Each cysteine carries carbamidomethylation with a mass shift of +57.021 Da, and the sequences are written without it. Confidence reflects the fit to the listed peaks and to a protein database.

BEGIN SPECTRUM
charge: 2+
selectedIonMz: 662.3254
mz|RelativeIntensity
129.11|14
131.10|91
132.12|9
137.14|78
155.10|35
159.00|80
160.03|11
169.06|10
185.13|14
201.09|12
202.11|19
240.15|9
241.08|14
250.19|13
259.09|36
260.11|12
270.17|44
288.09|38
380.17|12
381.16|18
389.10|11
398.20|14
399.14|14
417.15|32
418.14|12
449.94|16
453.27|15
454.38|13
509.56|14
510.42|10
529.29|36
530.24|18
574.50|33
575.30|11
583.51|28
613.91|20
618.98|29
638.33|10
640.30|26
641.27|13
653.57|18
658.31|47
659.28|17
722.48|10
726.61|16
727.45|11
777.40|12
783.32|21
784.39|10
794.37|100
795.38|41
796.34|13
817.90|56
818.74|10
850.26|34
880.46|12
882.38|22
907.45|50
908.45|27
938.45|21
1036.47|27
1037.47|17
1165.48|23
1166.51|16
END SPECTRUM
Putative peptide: SAEELK[+8.0142]EMQDK[+8.0142] - very high
Mods: a heavy SILAC label on K6 and a heavy SILAC label on K11 | Explained intensity: 57% | Taxon: Homo sapiens | Stretches of unproven order: none
Ion assignments: 131.10 -> a2, 137.14 -> y1-H2O, 155.10 -> y1, 159.00 -> b2, 270.17 -> y2, 288.09 -> b3, 380.17 -> y3-H2O, 381.16 -> y3-NH3, 389.10 -> a4, 398.20 -> y3, 417.15 -> b4, 418.14 -> b4+i, 529.29 -> y4, 583.51 -> y9²⁺, 618.98 -> y10²⁺, 638.33 -> a6, 640.30 -> y5-H2O, 653.57 -> p-H2O²⁺, 658.31 -> y5, 659.28 -> y5+i, 777.40 -> b7-H2O or y6-NH3, 794.37 -> y6, 907.45 -> y7, 1036.47 -> y8 or b9-H2O, 1165.48 -> y9, 1166.51 -> y9+i

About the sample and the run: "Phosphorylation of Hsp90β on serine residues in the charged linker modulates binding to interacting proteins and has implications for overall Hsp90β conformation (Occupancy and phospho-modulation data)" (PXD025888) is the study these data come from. This one is from Homo sapiens. Instrument = Orbitrap Fusion. Expect fragment mass errors of up to 0.5 m/z.